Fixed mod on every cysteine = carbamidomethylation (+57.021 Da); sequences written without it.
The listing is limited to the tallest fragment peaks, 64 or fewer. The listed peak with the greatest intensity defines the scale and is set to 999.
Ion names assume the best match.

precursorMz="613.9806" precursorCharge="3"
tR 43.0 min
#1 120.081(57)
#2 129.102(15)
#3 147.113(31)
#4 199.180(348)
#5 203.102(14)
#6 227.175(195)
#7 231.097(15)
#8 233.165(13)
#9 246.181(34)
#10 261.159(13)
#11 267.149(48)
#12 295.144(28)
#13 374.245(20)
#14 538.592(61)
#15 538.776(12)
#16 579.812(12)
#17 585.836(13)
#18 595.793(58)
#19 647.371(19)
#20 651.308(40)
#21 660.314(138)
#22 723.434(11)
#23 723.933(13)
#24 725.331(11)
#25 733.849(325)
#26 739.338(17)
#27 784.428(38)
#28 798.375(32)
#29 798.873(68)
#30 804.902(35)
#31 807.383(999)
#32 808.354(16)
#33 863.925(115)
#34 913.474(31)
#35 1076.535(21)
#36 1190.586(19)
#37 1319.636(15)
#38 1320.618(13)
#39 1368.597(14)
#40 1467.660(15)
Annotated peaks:
147.11	y(1)
246.18	y(2)
647.37	y(6)
784.43	y(7)
913.47	y(8)
1076.54	y(9)
538.78	y(9)(2+)
1190.59	y(10)
595.79	y(10)(2+)
660.31	y(11)(2+)
733.85	y(12)(2+)
807.38	y(13)(2+)
538.59	y(13)(3+)
863.93	y(14)(2+)
227.18	b(2)
374.25	b(3)
129.10	y(1)-H2O
651.31	y(11)-H2O(2+)
725.33	y(12)-NH3(2+)
798.38	y(13)-H2O(2+)
798.87	y(13)-NH3(2+)
739.34	b(12)-H2O(2+)
199.18	a(2)
233.17	internal LF-CO
261.16	internal LF
267.15	internal FF-CO
295.14	internal FF
120.08	imm(F)
Likeliest peptide: LLFFENYEHNTSVVK (prob. 0.99)
Theoretical neutral mass: 1838.9203 Da
Matched intensity: 94%
Order taken from the database: N10-V13

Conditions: The sample: run type: standard. Acquired with HCD fragmentation. Material: synthetic peptides.